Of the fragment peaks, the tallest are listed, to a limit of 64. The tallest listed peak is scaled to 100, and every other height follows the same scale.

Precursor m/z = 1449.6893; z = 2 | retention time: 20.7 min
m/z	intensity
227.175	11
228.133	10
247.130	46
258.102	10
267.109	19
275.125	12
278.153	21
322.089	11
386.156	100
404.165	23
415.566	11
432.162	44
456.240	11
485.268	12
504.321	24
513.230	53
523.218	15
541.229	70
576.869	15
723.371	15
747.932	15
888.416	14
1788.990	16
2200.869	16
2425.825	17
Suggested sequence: HEHHPLHGQVM[Oxidation]DEQTM[Oxidation]VQDILLMK
Match confidence: 90%
Modifications: oxidation on M11 and oxidation on M16; Elemental formula: C123H196N36O39S3; Mass error: +0.6 ppm; Intensity explained: 69%; Observed mass: 2897.364 Da; Order not shown by the fragments: H1-E2, P5-H7, G8-I20, M23-K24
Annotation: 227.175: internal IL, 228.133: internal QV, 247.130: internal HH-CO, 267.109: b2, 275.125: internal HH, 278.153: y2, 386.156: b3-H2O, 404.165: b3, 504.321: y4, 513.230: a4, 523.218: b4-H2O, 541.229: b4, 888.416: b7

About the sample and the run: Proteins were subjected to digestion with trypsin. Method used for fragmentation: HCD.